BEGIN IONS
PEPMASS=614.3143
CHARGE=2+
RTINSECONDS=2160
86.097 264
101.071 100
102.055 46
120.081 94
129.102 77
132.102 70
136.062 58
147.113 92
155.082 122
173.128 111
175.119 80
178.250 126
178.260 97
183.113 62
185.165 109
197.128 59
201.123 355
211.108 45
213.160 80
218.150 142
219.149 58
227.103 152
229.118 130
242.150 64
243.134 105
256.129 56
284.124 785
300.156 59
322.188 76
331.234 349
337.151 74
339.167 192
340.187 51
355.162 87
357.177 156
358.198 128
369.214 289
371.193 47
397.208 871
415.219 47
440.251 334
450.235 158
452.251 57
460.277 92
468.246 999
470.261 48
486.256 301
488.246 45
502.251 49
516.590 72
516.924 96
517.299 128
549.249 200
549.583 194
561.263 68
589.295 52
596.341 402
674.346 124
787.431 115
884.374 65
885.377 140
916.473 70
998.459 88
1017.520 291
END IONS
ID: EVQLQQSGPEL
Match confidence: near certain, 99%
Mods: none; Precursor mass error: -0.2 ppm; Intensity explained: 34%; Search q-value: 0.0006; Termini: one end was not made by the enzyme
Annotated peaks: L/I immonium (86.097); Q immonium (101.071); a1 (102.055); y1 (132.102); a2 (201.123); b2-H2O (211.108); b2 (229.118); y2-H2O (243.134); internal GPE (284.124); b3-H2O (339.167); y3-H2O (340.187); b3 (357.177); y3 (358.198); y4-H2O (397.208); y4 (415.219); b4-H2O (452.251); b4 (470.261); y5 (502.251)

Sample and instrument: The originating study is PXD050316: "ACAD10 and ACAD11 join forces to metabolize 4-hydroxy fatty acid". In terms of species, the sample is from Homo sapiens. Proteolysis: trypsin. The peptide ions were fragmented by HCD; the mass spectrometer was Orbitrap Fusion Lumos.